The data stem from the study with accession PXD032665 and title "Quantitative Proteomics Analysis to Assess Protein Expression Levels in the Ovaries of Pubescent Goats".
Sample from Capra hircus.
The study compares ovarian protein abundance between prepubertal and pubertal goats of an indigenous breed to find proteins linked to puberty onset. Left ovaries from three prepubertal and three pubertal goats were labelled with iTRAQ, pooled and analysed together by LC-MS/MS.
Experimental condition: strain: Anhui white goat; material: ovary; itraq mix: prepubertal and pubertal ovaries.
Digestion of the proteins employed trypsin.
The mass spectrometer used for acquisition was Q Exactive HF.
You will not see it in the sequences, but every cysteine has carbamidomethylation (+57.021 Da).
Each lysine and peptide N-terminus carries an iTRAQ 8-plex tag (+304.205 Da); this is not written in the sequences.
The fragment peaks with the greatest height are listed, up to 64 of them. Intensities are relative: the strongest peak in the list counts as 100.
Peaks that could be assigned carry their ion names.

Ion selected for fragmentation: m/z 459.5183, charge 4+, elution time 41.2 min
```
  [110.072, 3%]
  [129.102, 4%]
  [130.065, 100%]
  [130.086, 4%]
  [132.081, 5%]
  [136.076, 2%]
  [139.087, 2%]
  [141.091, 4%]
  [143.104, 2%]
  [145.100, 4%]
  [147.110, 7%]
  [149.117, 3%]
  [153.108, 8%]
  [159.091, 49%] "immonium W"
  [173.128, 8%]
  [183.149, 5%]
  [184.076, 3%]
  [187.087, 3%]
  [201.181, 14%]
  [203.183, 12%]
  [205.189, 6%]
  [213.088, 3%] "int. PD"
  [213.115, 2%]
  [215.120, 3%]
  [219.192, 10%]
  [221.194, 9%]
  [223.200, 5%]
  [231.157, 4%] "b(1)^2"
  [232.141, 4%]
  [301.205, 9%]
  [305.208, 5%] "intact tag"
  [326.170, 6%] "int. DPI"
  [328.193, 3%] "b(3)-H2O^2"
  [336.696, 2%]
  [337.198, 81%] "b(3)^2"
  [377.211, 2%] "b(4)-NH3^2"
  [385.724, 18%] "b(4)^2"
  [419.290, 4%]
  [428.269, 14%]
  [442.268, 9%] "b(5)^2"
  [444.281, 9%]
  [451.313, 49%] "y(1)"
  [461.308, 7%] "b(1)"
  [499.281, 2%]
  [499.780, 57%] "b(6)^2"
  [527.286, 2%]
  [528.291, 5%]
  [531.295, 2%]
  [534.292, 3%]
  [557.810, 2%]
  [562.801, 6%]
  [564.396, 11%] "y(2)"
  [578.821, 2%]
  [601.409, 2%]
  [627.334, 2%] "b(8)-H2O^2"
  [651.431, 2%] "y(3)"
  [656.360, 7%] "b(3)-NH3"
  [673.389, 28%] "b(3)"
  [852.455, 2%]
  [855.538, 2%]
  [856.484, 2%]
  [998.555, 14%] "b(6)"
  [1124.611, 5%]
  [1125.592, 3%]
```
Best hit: RPDPIDWSLK, probability 99%
Chemical formula: C70[13C]14H135N21[15N]2O22
Monoisotopic mass: 1834.0562 Da
Precursor error: -6.6 ppm
Backbone bonds with an ion: 8 of 9
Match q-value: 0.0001
Organism: Capra hircus
Measured neutral mass: 1834.044 Da
Order taken from the database: P2-D3